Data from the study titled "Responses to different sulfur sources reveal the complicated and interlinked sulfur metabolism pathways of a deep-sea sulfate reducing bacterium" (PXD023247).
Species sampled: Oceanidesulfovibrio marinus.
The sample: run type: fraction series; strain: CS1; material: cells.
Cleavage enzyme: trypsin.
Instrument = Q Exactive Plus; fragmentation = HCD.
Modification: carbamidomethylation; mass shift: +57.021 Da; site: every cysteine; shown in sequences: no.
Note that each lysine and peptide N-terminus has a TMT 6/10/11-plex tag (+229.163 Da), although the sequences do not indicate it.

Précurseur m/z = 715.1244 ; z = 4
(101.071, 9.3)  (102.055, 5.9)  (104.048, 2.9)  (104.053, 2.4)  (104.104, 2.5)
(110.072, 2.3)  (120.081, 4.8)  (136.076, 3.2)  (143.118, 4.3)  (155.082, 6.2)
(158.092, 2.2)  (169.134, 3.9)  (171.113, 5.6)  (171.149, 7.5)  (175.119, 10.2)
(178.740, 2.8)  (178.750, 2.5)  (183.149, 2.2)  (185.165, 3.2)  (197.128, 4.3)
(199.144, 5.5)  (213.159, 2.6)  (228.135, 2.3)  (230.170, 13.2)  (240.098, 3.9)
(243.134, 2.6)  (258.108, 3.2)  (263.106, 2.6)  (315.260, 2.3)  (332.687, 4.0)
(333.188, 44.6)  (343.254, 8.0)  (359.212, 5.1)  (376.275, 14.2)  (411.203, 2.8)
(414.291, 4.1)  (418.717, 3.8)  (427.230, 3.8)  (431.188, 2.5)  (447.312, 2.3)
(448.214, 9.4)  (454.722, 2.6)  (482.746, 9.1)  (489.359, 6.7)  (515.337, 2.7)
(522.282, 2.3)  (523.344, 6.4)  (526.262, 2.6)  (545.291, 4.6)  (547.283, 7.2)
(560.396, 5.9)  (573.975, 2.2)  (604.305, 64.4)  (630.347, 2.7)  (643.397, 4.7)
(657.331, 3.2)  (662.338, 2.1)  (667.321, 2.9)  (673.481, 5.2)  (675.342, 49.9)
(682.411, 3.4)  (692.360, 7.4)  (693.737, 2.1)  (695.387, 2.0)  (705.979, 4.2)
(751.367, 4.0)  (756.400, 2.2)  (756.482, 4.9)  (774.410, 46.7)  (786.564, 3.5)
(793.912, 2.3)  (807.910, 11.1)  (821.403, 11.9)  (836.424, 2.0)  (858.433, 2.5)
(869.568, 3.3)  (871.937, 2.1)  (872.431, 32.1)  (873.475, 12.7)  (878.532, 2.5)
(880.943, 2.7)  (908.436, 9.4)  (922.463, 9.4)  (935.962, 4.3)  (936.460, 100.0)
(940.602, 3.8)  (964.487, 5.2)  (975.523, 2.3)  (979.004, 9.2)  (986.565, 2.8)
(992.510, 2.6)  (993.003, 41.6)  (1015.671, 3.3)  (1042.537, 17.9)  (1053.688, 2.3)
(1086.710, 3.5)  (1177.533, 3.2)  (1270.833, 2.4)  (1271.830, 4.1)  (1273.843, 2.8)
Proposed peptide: EWFESPGDRPAIEQIVVAGVDGTR, 0.99
Modifications: only the fixed ones
Elemental formula: C124[13C]4H198N33[15N]O40
Share of listed intensity explained: 73%
Backbone bonds with an ion: 19 of 23
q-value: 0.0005
Order not shown by the fragments: P6-D8, P10-A11, G22-T23
Assignments: immonium Q = 101.071; immonium E = 102.055; immonium F = 120.081; int. VA-CO = 143.118; int. PG = 155.082; y1-NH3 = 158.092; int. VA = 171.113; int. VV-CO = 171.149; y1 = 175.119; int. IV-CO = 185.165; int. VV = 199.144; int. IV = 213.159; int. VAG = 228.135; whole tag = 230.170; int. EQ-H2O = 240.098; int. IE = 243.134; int. EQ = 258.108; y3 = 333.188; b1 = 359.212; y4-NH3 = 431.188; y4 = 448.214; b2 = 545.291; y5 = 547.283; y6 = 604.305; y7-H2O = 657.331; b9^2 = 667.321; y7 = 675.342; b3 = 692.360; b11^2 = 751.367; y8-H2O = 756.400; y8 = 774.410; b12^2 = 807.910; b4 = 821.403; b13^2 = 872.431; y9 = 873.475; b5 = 908.436; b14^2 = 936.460; y19^2 = 975.523; y10 = 986.565; b15^2 = 993.003; b16^2 = 1042.537; b8 = 1177.533